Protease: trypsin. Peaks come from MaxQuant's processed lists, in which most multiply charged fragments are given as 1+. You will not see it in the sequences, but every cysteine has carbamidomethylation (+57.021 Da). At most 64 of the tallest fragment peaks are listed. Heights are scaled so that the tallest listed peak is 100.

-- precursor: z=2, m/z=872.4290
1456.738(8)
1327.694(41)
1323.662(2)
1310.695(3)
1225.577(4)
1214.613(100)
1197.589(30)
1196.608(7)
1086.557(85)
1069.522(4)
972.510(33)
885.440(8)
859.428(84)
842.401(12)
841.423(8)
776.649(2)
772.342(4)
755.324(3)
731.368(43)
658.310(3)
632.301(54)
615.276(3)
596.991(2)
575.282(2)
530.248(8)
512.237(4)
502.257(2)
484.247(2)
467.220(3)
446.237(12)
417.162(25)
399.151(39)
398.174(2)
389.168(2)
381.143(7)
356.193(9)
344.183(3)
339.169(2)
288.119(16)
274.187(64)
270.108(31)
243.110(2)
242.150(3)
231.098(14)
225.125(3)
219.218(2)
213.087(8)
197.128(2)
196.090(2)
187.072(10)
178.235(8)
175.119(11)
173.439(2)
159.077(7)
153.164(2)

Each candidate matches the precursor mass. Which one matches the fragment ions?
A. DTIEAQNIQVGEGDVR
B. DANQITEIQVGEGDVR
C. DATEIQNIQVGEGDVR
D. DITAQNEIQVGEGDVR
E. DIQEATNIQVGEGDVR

Candidate C, DATEIQNIQVGEGDVR. How many b and y ions match? 14 for A, 11 for B, 19 for C, 10 for D and 12 for E.

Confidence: confident
Annotated peaks: 159.08 = a2, 175.12 = y1, 187.07 = b2, 213.09 = int. TE-H2O, 231.10 = int. TE, 242.15 = int. IQ, 243.11 = int. QN, 270.11 = b3-H2O, 274.19 = y2, 288.12 = b3, 344.18 = int. TEI, 356.19 = int. IQN, 389.17 = a4, 399.15 = b4-H2O, 417.16 = b4, 446.24 = y4, 512.24 = b5-H2O, 530.25 = b5, 575.28 = y5, 615.28 = y6-NH3, 632.30 = y6, 658.31 = b6, 731.37 = y7, 755.32 = b7-NH3, 772.34 = b7, 841.42 = y8-H2O, 842.40 = y8-NH3, 859.43 = y8, 885.44 = b8, 972.51 = y9, 1069.52 = y10-NH3, 1086.56 = y10, 1196.61 = y11-H2O, 1197.59 = y11-NH3, 1214.61 = y11, 1327.69 = y12, 1456.74 = y13